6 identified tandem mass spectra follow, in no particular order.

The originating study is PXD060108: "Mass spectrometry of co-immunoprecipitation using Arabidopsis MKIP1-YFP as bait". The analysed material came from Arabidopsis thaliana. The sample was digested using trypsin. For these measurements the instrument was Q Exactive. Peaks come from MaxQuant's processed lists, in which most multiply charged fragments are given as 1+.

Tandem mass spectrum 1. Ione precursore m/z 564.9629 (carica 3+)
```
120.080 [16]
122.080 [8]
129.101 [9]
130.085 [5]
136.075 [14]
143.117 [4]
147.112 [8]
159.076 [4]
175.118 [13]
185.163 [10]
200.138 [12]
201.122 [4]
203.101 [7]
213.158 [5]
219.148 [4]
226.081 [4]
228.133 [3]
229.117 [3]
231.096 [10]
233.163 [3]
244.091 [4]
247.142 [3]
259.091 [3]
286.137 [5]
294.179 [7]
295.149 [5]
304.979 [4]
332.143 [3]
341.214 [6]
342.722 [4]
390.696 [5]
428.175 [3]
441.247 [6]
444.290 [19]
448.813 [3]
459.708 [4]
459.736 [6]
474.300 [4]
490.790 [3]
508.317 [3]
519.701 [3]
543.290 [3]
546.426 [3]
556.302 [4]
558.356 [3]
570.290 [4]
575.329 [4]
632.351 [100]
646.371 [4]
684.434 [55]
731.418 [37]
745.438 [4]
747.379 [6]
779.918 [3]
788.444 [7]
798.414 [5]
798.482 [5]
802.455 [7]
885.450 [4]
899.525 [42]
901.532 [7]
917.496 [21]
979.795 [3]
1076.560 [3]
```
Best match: FVQSVSDQAVGMGVIR (prob. 90%)
Chemical formula: C73H121N21O23S; Mass error: +0.2 ppm; Matched intensity: 36%; Neutral mass: 1691.867 Da; Order not fixed by the main ion series: F1-V2, Q3-Q8, G13-I15
Identified fragments:
* 632.35 = y6
* 731.42 = y7
* 444.29 = y4
* 120.08 = immonium F
* 175.12 = y1
* 802.46 = y8
* 219.15 = a2
* 575.33 = y5
* 228.13 = AVG internal
* 543.29 = b5-H2O
* 247.14 = b2

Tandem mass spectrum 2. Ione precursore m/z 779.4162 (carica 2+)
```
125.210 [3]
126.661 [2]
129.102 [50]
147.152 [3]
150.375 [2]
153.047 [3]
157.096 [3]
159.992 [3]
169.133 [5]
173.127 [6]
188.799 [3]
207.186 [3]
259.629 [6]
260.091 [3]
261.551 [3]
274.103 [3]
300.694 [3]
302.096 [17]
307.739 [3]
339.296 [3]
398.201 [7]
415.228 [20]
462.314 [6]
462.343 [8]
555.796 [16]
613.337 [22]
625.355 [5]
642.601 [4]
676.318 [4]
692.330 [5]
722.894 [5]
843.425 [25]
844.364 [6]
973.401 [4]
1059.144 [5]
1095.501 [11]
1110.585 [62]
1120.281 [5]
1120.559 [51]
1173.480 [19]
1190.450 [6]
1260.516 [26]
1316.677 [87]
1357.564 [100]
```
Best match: [+42.0106]-AKPVSIEVYNPNGK (prob. 90%)
Chemical formula: C70H112N18O22; Mass error: -1.3 ppm; Matched intensity: 36%; Neutral mass: 1556.818 Da; Order not fixed by the main ion series: P3-V4, S5-V8, Y9-N10, P11-K14
Identified fragments:
* 1316.68 = y12
* 1120.56 = y10
* 129.10 = y1-H2O
* 415.23 = y4
* 398.20 = y4-NH3
* 625.36 = PVSIEV internal
* 722.89 = y13(2+)
* 692.33 = y6

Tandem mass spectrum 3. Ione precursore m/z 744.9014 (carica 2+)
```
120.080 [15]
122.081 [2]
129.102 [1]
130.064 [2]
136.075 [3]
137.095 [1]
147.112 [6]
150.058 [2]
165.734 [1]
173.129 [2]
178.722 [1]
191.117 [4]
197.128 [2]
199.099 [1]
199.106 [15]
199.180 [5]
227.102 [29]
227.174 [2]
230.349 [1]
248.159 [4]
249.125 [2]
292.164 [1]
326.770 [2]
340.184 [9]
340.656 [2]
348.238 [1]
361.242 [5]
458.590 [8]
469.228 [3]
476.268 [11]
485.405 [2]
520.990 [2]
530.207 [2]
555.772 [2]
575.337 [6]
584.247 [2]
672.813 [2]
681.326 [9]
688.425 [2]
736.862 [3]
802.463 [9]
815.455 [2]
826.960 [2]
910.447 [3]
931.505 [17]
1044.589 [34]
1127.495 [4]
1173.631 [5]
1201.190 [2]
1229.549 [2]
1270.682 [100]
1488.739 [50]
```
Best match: FAPELENLVDITK (prob. 99%)
Chemical formula: C68H109N15O22; Mass error: +0.7 ppm; Matched intensity: 68%; Neutral mass: 1487.788 Da; Order not fixed by the main ion series: F1-A2
Identified fragments:
* 1270.68 = y11
* 1044.59 = y9
* 227.10 = PE internal
* 931.51 = y8
* 199.11 = PE-CO internal
* 120.08 = immonium F
* 476.27 = y4
* 802.46 = y7
* 340.18 = PEL internal
* 575.34 = y5
* 147.11 = y1
* 361.24 = y3
* 1173.63 = y10
* 248.16 = y2
* 191.12 = a2
* 469.23 = PELE internal
* 688.43 = y6
* 129.10 = y1-H2O

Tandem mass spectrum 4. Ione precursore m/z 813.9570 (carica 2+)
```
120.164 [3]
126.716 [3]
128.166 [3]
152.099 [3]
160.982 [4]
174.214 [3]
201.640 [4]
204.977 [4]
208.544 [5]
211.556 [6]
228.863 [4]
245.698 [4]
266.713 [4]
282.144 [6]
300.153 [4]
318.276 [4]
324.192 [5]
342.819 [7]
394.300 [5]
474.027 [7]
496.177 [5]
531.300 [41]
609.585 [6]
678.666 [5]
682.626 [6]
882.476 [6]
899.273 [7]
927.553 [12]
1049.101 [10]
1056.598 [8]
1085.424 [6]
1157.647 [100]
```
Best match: EGIGITEILDAIVQR (prob. 90%)
Chemical formula: C71H123N19O24; Mass error: +0.4 ppm; Matched intensity: 43%; From protein: Translation factor GUF1 homolog, chloroplastic (At5g08650, Q9FNM5); Neutral mass: 1625.899 Da; Order not fixed by the main ion series: E1-I3, G4-I5, I8-R15
Identified fragments:
* 1157.65 = y10
* 927.55 = y8
* 1056.60 = y9
* 282.14 = b3-H2O
* 300.15 = b3

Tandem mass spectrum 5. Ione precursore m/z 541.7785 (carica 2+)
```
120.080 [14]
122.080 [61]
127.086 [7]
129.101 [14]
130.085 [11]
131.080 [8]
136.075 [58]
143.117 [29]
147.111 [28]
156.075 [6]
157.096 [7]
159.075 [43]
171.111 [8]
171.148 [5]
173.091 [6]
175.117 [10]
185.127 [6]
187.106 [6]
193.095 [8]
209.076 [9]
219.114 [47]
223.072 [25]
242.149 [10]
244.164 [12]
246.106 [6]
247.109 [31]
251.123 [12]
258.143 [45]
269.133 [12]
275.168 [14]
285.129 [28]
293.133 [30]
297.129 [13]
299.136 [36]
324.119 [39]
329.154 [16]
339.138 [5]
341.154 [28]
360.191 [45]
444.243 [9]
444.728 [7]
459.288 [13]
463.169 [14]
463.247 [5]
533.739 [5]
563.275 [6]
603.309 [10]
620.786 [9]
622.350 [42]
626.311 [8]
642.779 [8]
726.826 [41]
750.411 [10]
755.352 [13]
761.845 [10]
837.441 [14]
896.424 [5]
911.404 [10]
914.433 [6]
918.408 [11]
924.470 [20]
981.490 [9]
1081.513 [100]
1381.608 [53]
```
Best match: TGSSQYAIQK (prob. 99%)
Chemical formula: C46H75N13O17; Mass error: +1.9 ppm; Matched intensity: 27%; Neutral mass: 1081.542 Da; Order not fixed by the main ion series: A7-I8
Identified fragments:
* 136.08 = immonium Y
* 258.14 = y2-NH3
* 159.08 = b2
* 622.35 = y5
* 147.11 = y1
* 924.47 = y8
* 275.17 = y2
* 129.10 = y1-H2O
* 837.44 = y7
* 459.29 = y4
* 130.09 = y1-NH3
* 750.41 = y6
* 981.49 = y9
* 131.08 = a2
* 246.11 = b3

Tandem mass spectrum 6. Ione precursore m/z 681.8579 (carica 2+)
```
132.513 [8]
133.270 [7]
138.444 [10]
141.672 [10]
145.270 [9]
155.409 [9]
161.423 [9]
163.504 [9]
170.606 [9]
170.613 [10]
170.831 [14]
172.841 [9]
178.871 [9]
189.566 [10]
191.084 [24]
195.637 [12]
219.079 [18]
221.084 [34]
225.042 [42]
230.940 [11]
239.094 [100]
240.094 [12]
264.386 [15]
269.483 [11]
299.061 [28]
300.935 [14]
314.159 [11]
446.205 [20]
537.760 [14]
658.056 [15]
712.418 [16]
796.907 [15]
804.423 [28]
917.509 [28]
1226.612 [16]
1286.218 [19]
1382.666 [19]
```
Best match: M[+15.9949]ANLIGFNLEPK (prob. 90%)
Chemical formula: C61H99N15O18S; Mass error: -0.1 ppm; Matched intensity: 18%; Neutral mass: 1361.701 Da; Order not fixed by the main ion series: M1-A2, N3-L4, G6-K12
Identified fragments:
* 917.51 = y8
* 804.42 = y7
* 191.08 = a2
* 446.21 = b4
* 219.08 = b2